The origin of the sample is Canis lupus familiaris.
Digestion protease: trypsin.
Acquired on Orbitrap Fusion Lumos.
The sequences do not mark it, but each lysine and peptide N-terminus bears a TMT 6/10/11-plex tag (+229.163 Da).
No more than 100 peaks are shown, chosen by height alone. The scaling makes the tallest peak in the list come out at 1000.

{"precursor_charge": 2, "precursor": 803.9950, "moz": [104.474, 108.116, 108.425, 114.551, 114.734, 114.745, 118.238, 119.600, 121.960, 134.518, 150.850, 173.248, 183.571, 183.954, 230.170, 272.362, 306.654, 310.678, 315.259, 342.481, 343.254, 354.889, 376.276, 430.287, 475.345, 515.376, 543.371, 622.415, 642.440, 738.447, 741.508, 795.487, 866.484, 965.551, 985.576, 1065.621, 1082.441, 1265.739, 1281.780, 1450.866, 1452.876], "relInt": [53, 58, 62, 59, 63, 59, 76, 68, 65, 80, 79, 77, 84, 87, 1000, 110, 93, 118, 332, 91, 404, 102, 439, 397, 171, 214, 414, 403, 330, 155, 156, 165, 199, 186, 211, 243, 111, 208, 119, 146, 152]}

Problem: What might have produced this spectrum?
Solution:
  LSLVVEDFVK, 99%

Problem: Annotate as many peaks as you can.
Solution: y1 (376.276), y2 (475.345), y3 (622.415), y5 (866.484), y6 (965.551), b1 (343.254), b2 (430.287), b3 (543.371), b4 (642.440), b5 (741.508), b7 (985.576), a1 (315.259), a3 (515.376), precursor-NH3++ (795.487), whole tag (230.170)

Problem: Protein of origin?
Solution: Glutamine amidotransferase-like class 1 domain-containing protein 1 (A0A8C0SF82), residues 456 to 465 (shared; other genes: 1).

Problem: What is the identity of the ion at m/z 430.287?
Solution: You are looking at b2 at m/z 430.287, which corresponds to the first 2 residues (LS), charge 1+.

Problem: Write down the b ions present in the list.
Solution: b1, b2, b3, b4, b5 and b7.

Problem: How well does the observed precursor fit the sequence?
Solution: The m/z should be 803.9946 in theory, so the error is +0.4 ppm.